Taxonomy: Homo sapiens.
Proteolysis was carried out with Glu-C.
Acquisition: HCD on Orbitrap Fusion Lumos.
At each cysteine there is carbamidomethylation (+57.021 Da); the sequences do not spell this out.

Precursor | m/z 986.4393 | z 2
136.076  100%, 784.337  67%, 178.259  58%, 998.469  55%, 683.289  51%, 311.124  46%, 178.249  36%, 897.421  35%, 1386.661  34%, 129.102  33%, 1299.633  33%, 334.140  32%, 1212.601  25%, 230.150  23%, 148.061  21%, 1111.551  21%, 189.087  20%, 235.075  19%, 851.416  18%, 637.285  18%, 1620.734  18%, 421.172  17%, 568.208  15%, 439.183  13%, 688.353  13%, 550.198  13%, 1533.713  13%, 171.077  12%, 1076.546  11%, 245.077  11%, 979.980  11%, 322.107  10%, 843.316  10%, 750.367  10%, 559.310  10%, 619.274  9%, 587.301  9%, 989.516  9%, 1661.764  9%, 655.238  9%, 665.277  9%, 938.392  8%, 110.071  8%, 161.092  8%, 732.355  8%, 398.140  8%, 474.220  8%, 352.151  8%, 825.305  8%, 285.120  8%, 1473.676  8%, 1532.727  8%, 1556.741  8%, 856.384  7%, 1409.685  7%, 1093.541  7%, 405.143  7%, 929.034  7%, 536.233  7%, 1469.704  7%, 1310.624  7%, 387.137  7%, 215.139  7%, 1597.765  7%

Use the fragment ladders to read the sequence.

Precursor at m/z 986.4393 and 2+, hence neutral mass 1970.864 Da.

For the y series, read from the C-terminus and start from water plus a proton (19.018):
y1 148.061: +129.043 = E
y2 311.124: +163.063 = Y
y? 683.289: +372.165 = tentatively W + W
y? 784.337: +101.048 = T
y? 897.421: +113.084 = L/I
y? 998.469: +101.048 = T
y? 1111.551: +113.082 = L/I
y? 1212.601: +101.050 = T
y? 1299.633: +87.032 = S
y? 1386.661: +87.028 = S
y? 1533.713: +147.052 = M(+15.99)
y? 1620.734: +87.021 = S
From the end of the y ladder to the whole peptide (MH+): 351.14 = a stretch that the mass alone does not identify

b series, reading in from the N-terminus, initial value a proton (1.007):
b2 189.087: +188.080 = a gap (could be G + M, or S + T, in either order)
b3 352.151: +163.064 = Y
b4 439.183: +87.032 = S
b? 1532.727: +1093.544 = a stretch that the mass alone does not identify
b? 1661.764: +129.037 = E
Last b -> MH+ - H2O (whole peptide): 292.10 = a gap (could be E + Y, in either order)

b 1532.727 plus y 683.289 differs from the neutral mass plus two protons by 243.14 = a gap (could be D + K, or R + S, in either order)

The steps fix <gap 188.080>YSM[Oxidation]SSTLTLT<gap 243.14>EYE, where a mass stands for residues that they leave open. Read L as L or I.

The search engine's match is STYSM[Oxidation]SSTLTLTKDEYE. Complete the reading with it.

Gap 188.080 -> ST (188.080)
Gap 243.14 -> KD (243.122)
The peptide's calculated mass is 1970.867 Da.

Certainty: almost certain, 99%
Assignments:
* 136.08 = imm. Y
* 148.06 = y1
* 161.09 = a2
* 171.08 = b2-H2O
* 189.09 = b2
* 215.14 = int TL
* 230.15 = int TK
* 235.08 = int SM[Oxidation]
* 245.08 = int DE
* 311.12 = y2
* 322.11 = int SM[Oxidation]S
* 334.14 = b3-H2O
* 352.15 = b3
* 398.14 = int YSM[Oxidation]
* 421.17 = b4-H2O
* 439.18 = b4
* 474.22 = int TKDE
* 536.23 = int KDEY
* 568.21 = b5-H2O
* 655.24 = b6-H2O
* 665.28 = y5-H2O
* 683.29 = y5
* 784.34 = y6
* 843.32 = b8-H2O
* 897.42 = y7
* 998.47 = y8
* 1093.54 = y9-H2O
* 1111.55 = y9
* 1212.60 = y10
* 1299.63 = y11
* 1386.66 = y12
* 1469.70 = y13-CH4SO
* 1532.73 = b14
* 1533.71 = y13
* 1556.74 = y14-CH4SO
* 1597.77 = b15-CH4SO
* 1620.73 = y14
* 1661.76 = b15